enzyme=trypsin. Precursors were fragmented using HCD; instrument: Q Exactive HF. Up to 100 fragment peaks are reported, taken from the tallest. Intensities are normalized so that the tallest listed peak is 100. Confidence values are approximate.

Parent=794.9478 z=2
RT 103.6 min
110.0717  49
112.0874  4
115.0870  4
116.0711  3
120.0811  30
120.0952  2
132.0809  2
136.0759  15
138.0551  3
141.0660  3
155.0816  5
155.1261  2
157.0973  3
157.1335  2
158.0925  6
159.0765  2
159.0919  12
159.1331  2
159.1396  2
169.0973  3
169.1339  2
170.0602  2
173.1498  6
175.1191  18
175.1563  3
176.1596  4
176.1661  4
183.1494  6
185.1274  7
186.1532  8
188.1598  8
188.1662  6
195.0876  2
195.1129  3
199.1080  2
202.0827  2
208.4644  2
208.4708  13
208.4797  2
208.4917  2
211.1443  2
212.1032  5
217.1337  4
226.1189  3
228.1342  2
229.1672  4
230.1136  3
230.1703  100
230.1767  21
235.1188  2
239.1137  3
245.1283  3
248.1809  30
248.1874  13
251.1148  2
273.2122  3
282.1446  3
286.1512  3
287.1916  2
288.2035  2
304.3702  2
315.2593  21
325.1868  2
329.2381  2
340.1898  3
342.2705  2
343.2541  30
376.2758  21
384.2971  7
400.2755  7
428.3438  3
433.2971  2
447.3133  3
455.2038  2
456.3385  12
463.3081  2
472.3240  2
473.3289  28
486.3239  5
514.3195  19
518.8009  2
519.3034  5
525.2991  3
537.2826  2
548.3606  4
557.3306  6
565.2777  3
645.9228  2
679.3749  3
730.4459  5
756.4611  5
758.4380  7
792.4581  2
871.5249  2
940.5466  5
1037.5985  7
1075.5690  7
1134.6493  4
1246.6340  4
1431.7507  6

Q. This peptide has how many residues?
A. Peptide length = 11 residues.

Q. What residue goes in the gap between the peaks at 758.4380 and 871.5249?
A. Spacing 113.0869 -> leucine or isoleucine (L/I), residue mass 113.0841.

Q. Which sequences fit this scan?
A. [+229.1629]-LGNPFLTQWQR, probability 95%

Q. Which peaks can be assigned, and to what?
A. 112.0874 immonium R-17, 120.0811 immonium F, 158.0925 y1-17, 159.0919 immonium W, 175.1191 y1, 230.1703 whole tag, 286.1512 y2-17, 315.2593 a1, 343.2541 b1, 400.2755 b2, 486.3239 a3, 514.3195 b3, 730.4459 a5, 758.4380 b5, 871.5249 b6, 1075.5690 y8, 1246.6340 y10

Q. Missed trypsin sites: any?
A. No site was missed.